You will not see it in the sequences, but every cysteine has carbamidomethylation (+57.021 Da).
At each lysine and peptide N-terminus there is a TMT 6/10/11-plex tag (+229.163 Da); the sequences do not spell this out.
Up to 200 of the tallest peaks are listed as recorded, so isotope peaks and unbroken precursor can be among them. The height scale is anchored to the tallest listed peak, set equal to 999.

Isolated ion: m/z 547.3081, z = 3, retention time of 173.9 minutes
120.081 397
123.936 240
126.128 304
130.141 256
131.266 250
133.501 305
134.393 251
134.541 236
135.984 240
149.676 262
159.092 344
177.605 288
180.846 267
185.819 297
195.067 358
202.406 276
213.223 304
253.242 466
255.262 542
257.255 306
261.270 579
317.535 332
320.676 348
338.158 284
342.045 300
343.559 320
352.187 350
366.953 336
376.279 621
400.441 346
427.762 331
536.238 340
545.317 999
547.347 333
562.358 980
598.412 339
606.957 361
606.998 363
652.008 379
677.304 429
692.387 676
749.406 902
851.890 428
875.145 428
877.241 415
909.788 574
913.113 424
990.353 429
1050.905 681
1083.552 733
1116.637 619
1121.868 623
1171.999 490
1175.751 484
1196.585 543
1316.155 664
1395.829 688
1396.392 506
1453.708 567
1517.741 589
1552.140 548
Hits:
#1 ISDFGLSEWK: 98%
Modifications: only the fixed ones; Mass error: +0.1 ppm; Intensity explained: 20%; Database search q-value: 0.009; Stretches of unproven order: I1-D3, L6-E8
Interpreted peaks:
m/z 120.081: imm(F)
m/z 126.128: tag reporter
m/z 130.141: tag reporter
m/z 159.092: imm(W)
m/z 376.279: y1
m/z 545.317: b3
m/z 562.358: y2
m/z 692.387: b4
m/z 749.406: b5

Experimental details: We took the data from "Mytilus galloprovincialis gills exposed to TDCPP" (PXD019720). Sample species: Mytilus galloprovincialis. Gill proteins extracted in urea/thiourea/CHAPS, pooled (4 gills), acetone-precipitated, reduced, alkylated, trypsin-digested, TMT6plex-labelled, high-pH reversed-phase fractionated (8 fractions); nanoLC-MS/MS on an LTQ Orbitrap Elite. Sample details: run type: fraction series; material: gills; mixed conditions: control, solvent control (acetone) and TDCPP 10 µg/L at 7 and 28 days; extract: high pH reversed-phase peptide fraction; fraction: fraction 6. Protease: trypsin. Instrument for these spectra: LTQ Orbitrap Elite.